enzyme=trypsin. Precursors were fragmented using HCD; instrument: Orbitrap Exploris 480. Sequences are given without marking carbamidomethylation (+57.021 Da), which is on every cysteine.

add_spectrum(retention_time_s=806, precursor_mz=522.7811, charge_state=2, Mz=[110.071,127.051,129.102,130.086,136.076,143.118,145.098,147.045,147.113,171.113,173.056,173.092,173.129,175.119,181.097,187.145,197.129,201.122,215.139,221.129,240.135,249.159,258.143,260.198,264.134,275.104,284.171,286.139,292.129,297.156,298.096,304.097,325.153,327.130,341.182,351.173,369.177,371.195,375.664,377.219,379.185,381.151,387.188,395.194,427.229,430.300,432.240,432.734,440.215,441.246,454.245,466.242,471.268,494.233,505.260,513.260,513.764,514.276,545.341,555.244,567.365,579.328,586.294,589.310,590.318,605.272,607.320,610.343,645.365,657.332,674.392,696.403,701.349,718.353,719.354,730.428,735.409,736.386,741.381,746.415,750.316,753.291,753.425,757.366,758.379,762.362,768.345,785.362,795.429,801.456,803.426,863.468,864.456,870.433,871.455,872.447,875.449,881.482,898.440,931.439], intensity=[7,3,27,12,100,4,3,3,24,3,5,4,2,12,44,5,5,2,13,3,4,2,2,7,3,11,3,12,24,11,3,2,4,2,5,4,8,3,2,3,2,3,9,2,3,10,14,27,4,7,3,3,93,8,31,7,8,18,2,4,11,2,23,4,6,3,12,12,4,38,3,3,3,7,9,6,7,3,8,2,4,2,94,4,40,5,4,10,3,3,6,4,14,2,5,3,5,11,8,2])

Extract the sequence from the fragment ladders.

Charge 2+ and m/z 522.7811 put the neutral mass of the precursor at 1043.548 Da.

With water plus a proton (19.018) as the starting point, the y ladder from the C-terminus reads:
y1 147.113: +128.095 = K
y2 260.198: +113.085 = L/I
y4 430.300: +170.102 = maybe A + V, or G + L/I; order not shown
y5 567.365: +137.065 = H
y6 696.403: +129.038 = E
y7 753.425: +57.022 = G
y8 881.482: +128.057 = Q
From the last y ion to the intact peptide (MH+): 163.07 = Y

b series, N-terminal end first, starting from the mass of a proton (1.007):
b2 292.129: +291.122 = maybe Q + Y; order not shown
b(n) 785.362: +493.233 = an unassigned stretch
b(n) 898.440: +113.078 = L/I
Subtract the last b ion from the whole peptide (MH+, less water): 128.10 = K

From these steps alone: YQGEH<gap 170.102>LK. L = Leu or Ile.

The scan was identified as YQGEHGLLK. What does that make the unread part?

GL weighs 170.106, for the gap of 170.102.
Calculated mass 1043.540 Da; observed 1043.548 Da.

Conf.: 90%
Explained peaks: 110.07 (H immonium), 129.10 (y(1)-H2O), 130.09 (y(1)-NH3), 136.08 (Y immonium), 143.12 (int(GL-CO)), 147.11 (y(1)), 171.11 (int(GL)), 260.20 (y(2)), 264.13 (a(2)), 275.10 (b(2)-NH3), 292.13 (b(2)), 377.22 (y(7)²⁺), 381.15 (int(GEHG)), 430.30 (y(4)), 432.24 (y(8)-H2O²⁺), 432.73 (y(8)-NH3²⁺), 441.25 (y(8)²⁺), 513.76 (parent-H2O²⁺), 567.37 (y(5)), 696.40 (y(6)), 735.41 (y(7)-H2O), 753.43 (y(7)), 757.37 (a(7)), 785.36 (b(7)), 863.47 (y(8)-H2O), 864.46 (y(8)-NH3), 881.48 (y(8)), 898.44 (b(8))
Likely also present: GDLTADPAQR [z=2] - 173.06 (b(2)), 175.12 (y(1)), 286.14 (b(3)), 387.19 (b(4)), 471.27 (y(4)), 586.29 (y(5)), 657.33 (y(6)), 758.38 (y(7))